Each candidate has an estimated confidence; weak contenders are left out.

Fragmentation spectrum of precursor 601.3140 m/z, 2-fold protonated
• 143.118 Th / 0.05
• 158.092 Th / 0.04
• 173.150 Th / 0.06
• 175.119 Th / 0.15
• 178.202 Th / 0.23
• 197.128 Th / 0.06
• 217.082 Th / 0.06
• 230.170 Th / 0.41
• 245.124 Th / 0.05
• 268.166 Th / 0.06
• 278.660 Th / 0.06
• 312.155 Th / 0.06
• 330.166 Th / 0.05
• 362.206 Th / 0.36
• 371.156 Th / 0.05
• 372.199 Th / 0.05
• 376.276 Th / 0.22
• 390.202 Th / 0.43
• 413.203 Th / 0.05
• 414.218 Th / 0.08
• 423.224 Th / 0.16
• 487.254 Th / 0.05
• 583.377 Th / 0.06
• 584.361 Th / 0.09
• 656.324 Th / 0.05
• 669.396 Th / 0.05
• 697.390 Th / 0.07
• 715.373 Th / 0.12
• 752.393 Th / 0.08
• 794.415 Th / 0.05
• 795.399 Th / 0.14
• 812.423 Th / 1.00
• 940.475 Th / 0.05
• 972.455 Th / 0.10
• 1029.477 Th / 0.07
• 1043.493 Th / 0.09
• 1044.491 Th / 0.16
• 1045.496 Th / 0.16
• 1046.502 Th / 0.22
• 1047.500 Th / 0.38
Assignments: 175.119 y1 +R | 715.373 y6 | 390.202 b1 +(tmt)-C(cam) | 487.254 b2 +P | 697.390 b4 +PL | 812.423 b5 +D | 940.475 b6 +Q | 158.092 y1-NH3 | 245.124 y2-NH3 | 372.199 y3-H2O | 795.399 y7-NH3 | 362.206 a1 | 669.396 a4 | 423.224 int. PPLD | 230.170 intact tag
Ranked matches:
1) (tmt)-C(cam)PPLDQSR (very strong)
Monoisotopic mass: 1200.6124 Da | Share of listed intensity explained: 55% | Bond coverage: 6 of 7 | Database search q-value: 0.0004 | Protein match: Cytochrome P450 7A1 (Cyp7a1, Q64505) | Position in protein: 476-483 | Measured neutral mass: 1200.613 Da | Residues whose order the peaks leave open: P3-L4

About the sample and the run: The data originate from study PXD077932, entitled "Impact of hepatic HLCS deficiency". The specimen is from Mus musculus. Conditions of this sample: run type: fraction series; material: liver; genotype: Hlcs floxed; time: 24 h fasted; tmt mix: eGFP-injected control and iCre-injected Hlcs liver knockout; fraction: 23. Protease used: trypsin. MS2 spectra: HCD, acquired on Orbitrap Fusion Lumos.